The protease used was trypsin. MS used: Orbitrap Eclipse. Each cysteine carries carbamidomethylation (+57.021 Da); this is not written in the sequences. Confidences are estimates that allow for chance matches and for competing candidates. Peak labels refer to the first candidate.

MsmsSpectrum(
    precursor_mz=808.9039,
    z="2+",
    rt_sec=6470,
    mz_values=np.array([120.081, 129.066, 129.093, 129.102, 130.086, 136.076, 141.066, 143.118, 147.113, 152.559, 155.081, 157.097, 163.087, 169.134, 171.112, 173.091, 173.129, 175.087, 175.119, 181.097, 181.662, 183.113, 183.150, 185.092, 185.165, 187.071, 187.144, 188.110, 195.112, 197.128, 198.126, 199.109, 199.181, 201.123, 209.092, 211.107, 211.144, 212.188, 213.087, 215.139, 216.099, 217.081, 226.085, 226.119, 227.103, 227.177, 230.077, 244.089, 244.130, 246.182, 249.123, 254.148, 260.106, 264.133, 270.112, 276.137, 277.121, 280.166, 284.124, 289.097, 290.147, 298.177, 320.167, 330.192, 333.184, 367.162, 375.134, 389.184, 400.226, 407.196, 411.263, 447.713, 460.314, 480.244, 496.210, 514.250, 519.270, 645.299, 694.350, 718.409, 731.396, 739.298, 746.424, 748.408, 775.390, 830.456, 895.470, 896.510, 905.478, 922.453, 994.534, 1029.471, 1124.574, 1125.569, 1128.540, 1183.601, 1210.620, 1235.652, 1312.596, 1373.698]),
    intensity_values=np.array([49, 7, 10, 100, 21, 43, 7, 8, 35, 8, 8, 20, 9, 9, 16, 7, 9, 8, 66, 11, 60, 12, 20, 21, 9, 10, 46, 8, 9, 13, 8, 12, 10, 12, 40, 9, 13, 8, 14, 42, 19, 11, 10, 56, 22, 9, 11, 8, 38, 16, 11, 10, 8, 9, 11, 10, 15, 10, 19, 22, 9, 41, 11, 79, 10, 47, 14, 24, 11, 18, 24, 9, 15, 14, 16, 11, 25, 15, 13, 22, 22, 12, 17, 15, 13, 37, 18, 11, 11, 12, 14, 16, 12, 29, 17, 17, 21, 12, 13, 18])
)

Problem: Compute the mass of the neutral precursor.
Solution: Applying (m/z − 1.00728) × 2 yields 1615.793 Da.

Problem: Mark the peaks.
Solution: y1 at 147.113, y2 at 246.182, y4 at 460.314, y7 at 895.470, y8 at 994.534, y10 at 1210.620, y11 at 1373.698, b2 at 244.130, b3 at 407.196, y1-H2O at 129.102, y1-NH3 at 130.086, y6-NH3 at 718.409, b2-H2O at 226.119, b2-NH3 at 227.103, b3-H2O at 389.184, int. DVC at 375.134, Imm-F at 120.081, Imm-Y at 136.076

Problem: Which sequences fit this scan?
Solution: DKYTDVCQFTLVK
Match probability: 99%

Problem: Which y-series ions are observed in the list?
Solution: y1, y2, y4, y7, y8, y10 and y11.

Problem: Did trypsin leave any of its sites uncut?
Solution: Total missed: 1 (after K2).

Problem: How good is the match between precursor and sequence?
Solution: We calculate m/z 808.9031, so the error is +1.0 ppm.